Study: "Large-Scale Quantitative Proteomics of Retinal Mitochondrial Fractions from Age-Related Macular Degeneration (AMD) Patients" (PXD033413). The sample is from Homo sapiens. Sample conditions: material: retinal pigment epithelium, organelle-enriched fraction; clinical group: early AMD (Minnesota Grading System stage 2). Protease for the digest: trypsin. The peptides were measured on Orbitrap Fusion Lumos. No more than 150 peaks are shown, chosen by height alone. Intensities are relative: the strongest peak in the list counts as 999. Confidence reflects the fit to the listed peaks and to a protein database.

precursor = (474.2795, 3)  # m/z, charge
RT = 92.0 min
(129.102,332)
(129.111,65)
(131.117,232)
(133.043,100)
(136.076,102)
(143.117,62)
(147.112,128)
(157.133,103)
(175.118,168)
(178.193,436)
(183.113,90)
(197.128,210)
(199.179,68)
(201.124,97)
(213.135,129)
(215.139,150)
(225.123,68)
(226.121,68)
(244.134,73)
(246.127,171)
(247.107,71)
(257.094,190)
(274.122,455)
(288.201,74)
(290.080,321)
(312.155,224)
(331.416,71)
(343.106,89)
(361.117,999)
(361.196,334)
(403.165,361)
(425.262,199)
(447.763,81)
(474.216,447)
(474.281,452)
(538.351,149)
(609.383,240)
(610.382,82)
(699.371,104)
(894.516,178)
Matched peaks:
| m/z | ion |
|---|---|
| 474.28 | precursor(3+) |
| 609.38 | y5 |
| 425.26 | y3 |
| 894.52 | y8 |
| 175.12 | y1 |
| 538.35 | y4 |
| 213.14 | y3(2+) |
| 699.37 | b7 |
| 610.38 | y5 iso1 |
| 447.76 | y8(2+) |
| 288.20 | y2 |
| 244.13 | b2 |
| 226.12 | b2-H2O |
Match: DKGLLGDIAIHLR
Reliability: 99%
Mods: none
Calculated monoisotopic mass: 1419.8198 Da
Mass error: -2.2 ppm
Share of listed intensity explained: 25%
Bonds covered: 8 of 12
Protein: Adhesion G-protein coupled receptor V1 (ADGRV1, Q8WXG9)
Protein positions: 3805-3817
Order not shown by the fragments: D1-K2, G3-L5, G6-D7